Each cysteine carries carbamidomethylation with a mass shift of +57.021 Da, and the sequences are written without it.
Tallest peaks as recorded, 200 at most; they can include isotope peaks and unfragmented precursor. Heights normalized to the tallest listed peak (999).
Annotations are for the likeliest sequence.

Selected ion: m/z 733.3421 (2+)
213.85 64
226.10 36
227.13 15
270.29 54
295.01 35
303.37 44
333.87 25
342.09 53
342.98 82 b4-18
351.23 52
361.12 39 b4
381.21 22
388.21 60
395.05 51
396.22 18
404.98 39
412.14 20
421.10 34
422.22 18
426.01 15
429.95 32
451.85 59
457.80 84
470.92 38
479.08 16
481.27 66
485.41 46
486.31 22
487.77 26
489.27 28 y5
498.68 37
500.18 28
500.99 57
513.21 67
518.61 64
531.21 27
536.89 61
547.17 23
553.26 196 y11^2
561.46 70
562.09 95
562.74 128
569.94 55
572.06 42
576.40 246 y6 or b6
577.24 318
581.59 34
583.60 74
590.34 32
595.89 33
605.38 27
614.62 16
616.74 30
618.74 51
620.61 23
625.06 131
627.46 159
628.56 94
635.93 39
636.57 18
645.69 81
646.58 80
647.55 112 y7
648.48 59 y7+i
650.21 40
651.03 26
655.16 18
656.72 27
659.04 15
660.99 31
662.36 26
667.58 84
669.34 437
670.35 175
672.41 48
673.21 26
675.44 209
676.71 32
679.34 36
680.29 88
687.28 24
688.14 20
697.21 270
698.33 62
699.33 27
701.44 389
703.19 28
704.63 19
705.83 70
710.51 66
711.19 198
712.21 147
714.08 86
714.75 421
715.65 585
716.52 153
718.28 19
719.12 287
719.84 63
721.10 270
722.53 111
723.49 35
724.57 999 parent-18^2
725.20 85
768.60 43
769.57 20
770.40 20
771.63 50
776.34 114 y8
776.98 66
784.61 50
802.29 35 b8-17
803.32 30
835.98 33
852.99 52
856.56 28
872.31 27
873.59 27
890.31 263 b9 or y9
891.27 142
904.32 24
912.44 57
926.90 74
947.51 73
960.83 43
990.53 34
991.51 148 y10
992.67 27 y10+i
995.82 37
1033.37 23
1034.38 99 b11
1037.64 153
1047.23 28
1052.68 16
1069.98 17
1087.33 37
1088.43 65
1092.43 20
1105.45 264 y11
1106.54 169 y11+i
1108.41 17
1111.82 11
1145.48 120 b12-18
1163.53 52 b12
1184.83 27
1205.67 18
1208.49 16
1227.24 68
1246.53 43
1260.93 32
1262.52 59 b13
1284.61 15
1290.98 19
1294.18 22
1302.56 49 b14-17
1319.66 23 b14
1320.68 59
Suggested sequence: SSSVNTNEASGEVGK
Probability: 99%
Runners-up: none
Mods: none | Molecular formula: C57H96N18O27 | Precursor error: +0.3 ppm | Intensity explained: 25% | Backbone bonds with an ion: 9 of 14 | Taxon: Ceratopteris richardii

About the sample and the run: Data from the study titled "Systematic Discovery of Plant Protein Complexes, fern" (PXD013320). This one is from Ceratopteris richardii. Recorded for this sample: run type: fraction series; material: frond extract; extract: native extract, size exclusion chromatography. The sample was digested using trypsin. The mass spectrometer was Orbitrap Fusion. Fragments were measured at unit resolution, so match them within 0.5 m/z.